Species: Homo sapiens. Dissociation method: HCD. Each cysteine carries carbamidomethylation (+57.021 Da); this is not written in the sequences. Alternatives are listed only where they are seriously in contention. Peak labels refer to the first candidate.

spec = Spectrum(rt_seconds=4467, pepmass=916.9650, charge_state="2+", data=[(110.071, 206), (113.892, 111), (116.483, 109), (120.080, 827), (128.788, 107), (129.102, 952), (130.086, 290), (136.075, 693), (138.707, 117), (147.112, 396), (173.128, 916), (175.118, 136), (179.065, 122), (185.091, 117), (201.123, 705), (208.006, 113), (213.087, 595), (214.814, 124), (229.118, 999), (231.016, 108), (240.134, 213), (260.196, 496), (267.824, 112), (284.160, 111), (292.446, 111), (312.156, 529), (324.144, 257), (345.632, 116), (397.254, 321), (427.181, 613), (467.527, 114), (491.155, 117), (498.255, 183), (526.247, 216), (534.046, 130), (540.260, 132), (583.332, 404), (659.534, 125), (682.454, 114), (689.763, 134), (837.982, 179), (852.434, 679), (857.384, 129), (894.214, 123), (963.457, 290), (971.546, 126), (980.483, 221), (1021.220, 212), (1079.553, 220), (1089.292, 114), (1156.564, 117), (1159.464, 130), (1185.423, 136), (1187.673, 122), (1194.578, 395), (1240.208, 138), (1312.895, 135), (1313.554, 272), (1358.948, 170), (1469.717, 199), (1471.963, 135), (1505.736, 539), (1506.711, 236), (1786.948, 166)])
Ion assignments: 147.112 = y1 +K; 260.196 = y2 +L; 397.254 = y3 +H; 583.332 = y4 +W; 852.434 = y7 +GPD; 980.483 = y8 +Q; 1079.553 = y9 +V; 1194.578 = y10 +D; 1505.736 = y13 +PDV; 229.118 = b2 +ID; 540.260 = b5 +VPD; 129.102 = y1-H2O; 130.086 = y1-NH3; 963.457 = y8-NH3; 201.123 = a2; 312.156 = internal DVP; 427.181 = internal DVPD; 526.247 = internal PDVDV; 110.071 = immonium H
Call: IDVPDVDVQGPDWHLK - secure, 99%
Modified residues: none | Molecular formula: C83H125N21O26 | Theoretical neutral mass: 1831.9105 Da | Precursor mass error: +2.7 ppm | Explained intensity: 49% | Neutral mass: 1831.915 Da